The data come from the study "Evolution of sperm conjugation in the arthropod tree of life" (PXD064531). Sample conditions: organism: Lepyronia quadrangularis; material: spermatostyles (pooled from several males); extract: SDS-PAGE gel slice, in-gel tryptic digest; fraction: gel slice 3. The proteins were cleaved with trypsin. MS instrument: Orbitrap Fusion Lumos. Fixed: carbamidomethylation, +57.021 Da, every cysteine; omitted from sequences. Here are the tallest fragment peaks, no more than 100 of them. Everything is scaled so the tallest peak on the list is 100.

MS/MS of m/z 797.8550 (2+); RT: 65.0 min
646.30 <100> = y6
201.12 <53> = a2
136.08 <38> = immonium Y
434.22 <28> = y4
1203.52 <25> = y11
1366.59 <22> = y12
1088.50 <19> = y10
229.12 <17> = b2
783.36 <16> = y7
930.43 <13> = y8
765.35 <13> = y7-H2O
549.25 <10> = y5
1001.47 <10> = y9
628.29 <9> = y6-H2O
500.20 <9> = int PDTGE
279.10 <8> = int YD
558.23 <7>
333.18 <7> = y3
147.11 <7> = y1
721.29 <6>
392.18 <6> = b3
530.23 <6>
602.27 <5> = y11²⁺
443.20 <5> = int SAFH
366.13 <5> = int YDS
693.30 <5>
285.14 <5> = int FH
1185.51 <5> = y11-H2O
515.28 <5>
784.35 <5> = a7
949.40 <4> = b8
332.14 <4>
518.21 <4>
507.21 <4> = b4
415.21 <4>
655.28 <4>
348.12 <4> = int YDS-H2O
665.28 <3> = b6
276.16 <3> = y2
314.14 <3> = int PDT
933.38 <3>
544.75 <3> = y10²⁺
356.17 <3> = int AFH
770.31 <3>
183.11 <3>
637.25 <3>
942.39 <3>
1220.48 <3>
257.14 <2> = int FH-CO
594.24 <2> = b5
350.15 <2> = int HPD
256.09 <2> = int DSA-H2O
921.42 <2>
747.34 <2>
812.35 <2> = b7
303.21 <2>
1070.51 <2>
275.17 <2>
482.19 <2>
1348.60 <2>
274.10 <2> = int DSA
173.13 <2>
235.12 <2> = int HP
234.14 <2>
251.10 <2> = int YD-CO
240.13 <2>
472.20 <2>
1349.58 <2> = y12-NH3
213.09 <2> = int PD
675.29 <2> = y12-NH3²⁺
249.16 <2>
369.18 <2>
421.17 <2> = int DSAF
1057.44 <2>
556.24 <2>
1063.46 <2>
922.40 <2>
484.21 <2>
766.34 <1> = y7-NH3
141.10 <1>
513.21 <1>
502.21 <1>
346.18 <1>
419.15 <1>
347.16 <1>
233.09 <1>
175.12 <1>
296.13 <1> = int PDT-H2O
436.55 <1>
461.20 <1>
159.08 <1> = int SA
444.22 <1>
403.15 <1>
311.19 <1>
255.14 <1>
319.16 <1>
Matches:
1) DLYDSAFHPDTGEK: very high, 99%
Modifications: none
Elemental formula: C70H99N17O26
Theoretical neutral mass: 1593.6947 Da
Precursor mass error: +0.5 ppm
Source protein: Sideroflexin (g.49915, A0A1B6ESI5)